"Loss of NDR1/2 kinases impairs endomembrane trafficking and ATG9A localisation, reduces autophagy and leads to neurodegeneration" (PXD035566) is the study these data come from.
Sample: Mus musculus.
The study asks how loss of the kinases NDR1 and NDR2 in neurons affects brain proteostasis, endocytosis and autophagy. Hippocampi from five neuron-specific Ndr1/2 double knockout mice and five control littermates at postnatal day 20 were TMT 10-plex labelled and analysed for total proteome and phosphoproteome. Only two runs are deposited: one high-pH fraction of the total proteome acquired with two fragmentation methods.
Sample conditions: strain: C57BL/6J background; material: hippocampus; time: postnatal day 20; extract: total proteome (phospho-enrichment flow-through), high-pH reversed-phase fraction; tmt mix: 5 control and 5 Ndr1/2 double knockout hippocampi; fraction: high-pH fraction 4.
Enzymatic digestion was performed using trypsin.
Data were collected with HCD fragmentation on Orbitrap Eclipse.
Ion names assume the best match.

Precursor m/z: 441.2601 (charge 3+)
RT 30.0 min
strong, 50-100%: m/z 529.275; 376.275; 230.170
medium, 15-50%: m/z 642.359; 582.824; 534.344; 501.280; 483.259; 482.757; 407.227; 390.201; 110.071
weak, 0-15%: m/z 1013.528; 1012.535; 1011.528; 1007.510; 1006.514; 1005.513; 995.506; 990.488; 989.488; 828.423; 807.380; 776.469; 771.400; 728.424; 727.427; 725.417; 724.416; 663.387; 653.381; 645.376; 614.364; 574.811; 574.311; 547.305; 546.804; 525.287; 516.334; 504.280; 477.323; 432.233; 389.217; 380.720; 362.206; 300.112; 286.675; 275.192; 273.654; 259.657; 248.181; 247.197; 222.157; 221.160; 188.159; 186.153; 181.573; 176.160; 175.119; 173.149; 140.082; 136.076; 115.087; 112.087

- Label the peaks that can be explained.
  m/z 376.275: y1 +K[TMT6plex]
m/z 477.323: y2 +T
m/z 534.344: y3 +G
m/z 663.387: y4 +E
m/z 776.469: y5 +L
m/z 390.201: b1 +[TMT6plex]-C[Carbamidomethyl]
m/z 273.654: b2^2 +R
m/z 516.334: y3-18
m/z 645.376: y4-18
m/z 529.275: b2-17
m/z 642.359: b3-17
m/z 771.400: b4-17
m/z 828.423: b5-17
m/z 362.206: a1
m/z 112.087: R-17 immonium
m/z 230.170: tag ion

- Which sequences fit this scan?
  1) [TMT6plex]-C[Carbamidomethyl]RLEGTK[TMT6plex], 99%